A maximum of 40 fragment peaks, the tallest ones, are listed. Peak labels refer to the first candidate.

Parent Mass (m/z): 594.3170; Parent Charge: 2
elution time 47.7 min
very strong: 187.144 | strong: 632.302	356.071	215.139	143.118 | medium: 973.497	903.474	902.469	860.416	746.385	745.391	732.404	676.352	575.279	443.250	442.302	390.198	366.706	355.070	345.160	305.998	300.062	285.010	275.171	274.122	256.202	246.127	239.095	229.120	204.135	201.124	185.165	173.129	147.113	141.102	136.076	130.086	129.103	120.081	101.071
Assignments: y1 147.11; y3 390.20; y5 575.28; y6 632.30; y7 745.39; y8 860.42; y9 973.50; b2 215.14; b4 443.25; y1-H2O 129.10; y1-NH3 130.09; y2-NH3 201.12; a2 187.14; internal ID 229.12; imm(Q) 101.07
First choice: TIIDIGGQD[Carbamidomethyl]AK - 40% or TIIDIGGQDAK[Carbamidomethyl] - 5%
The doubt is over which residue is modified.

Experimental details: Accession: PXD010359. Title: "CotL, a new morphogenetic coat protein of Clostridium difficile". Sample: Clostridioides difficile 630. Peptides were generated by digestion with trypsin. Mass spectrometer: Q Exactive HF. Fragmentation method: HCD.